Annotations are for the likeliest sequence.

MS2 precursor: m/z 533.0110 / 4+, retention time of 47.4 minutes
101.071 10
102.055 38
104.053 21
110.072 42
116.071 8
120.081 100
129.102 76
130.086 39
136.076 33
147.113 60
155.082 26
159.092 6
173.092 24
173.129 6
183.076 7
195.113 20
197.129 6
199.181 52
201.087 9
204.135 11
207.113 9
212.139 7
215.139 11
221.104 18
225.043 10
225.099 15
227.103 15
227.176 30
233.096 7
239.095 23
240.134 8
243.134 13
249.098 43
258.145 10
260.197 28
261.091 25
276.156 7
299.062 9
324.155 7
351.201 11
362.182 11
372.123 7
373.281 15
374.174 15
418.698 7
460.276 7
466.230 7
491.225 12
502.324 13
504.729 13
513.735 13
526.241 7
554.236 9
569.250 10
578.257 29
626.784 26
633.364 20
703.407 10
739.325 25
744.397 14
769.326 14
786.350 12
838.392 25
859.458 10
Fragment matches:
101.071  imm(Q)
102.055  a1
104.053  imm(M)
110.072  imm(H)
120.081  imm(F)
129.102  y1-H2O
130.086  y1-NH3
147.113  y1
173.092  a2
183.076  b2-H2O
195.113  PP internal
201.087  b2
215.139  EL-CO internal
225.099  SH internal
227.103  EP internal
233.096  EM-CO internal
240.134  KE-H2O internal
243.134  EL internal
258.145  KE internal
260.197  y2
261.091  EM internal
324.155  EPP internal
373.281  y3
374.174  MEL internal
502.324  y4
513.735  b9-H2O 2+
554.236  b5-H2O
578.257  b10-H2O 2+
626.784  b11-H2O 2+
633.364  y5
744.397  y6-H2O
769.326  b7-H2O
859.458  y7
Putative peptide: EAFSHSQKEEPPEMELLK - 0.90
Modifications: none
Molecular formula: C93H145N23O32S
Monoisotopic mass: 2128.0147 Da
Bond coverage: 7 of 17
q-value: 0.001
Species: Mus musculus
Precursor neutral mass: 2128.015 Da
Looks chimeric with: LLVSADDFGK [z=2] - y2 204.135, b2 227.176, y3 351.201, y4 466.230, y7 739.325, y8 838.392

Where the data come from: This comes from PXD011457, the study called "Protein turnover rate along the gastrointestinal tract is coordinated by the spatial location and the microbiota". This sample is of Mus musculus origin. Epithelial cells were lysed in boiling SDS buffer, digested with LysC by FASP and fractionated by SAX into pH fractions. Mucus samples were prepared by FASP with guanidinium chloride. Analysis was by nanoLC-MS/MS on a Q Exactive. Sample details: fraction: SAX fraction pH 3. The peptide ions were fragmented by HCD.